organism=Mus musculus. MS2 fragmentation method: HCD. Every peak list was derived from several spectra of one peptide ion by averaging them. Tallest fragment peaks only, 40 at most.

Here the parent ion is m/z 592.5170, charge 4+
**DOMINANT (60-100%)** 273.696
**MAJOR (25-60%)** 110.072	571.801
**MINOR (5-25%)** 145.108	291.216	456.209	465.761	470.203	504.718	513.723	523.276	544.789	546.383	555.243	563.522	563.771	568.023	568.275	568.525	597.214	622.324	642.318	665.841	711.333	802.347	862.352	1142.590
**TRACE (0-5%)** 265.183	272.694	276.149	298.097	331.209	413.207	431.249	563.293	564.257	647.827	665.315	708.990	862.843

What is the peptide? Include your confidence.
  (itraq4)-MHTQC(cam)HSTPDS(ph)AEDVRK(itraq4), probability 98%

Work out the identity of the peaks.
Imm-H at 110.07; intact tag at 145.11; y3-NH3^2+ at 265.18; y3^2+ at 273.70; b1 at 276.15; y1 at 291.22; int. C(cam)H at 298.10; y4^2+ at 331.21; b2 at 413.21; y6^2+ at 431.25; y7-H3PO4^2+ at 465.76; b6^2+ at 470.20; b7-H2O^2+ at 504.72; b7^2+ at 513.72; y8-H3PO4^2+ at 523.28; y3 at 546.38; b8-H2O^2+ at 555.24; precursor-H3PO4^4+ at 568.02; precursor-H3PO4^4+ 13C at 568.28; precursor-H3PO4^4+ 13C2 at 568.53; y9-H3PO4^2+ at 571.80; y10-H3PO4^2+ at 622.32; b4 at 642.32; y11-H3PO4^2+ at 665.84; b5 at 802.35; b14-H3PO4^2+ at 862.35; b14-H3PO4^2+ 13C at 862.84; y9-H3PO4 at 1142.59

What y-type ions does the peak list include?
y1, y3, y4 and y6.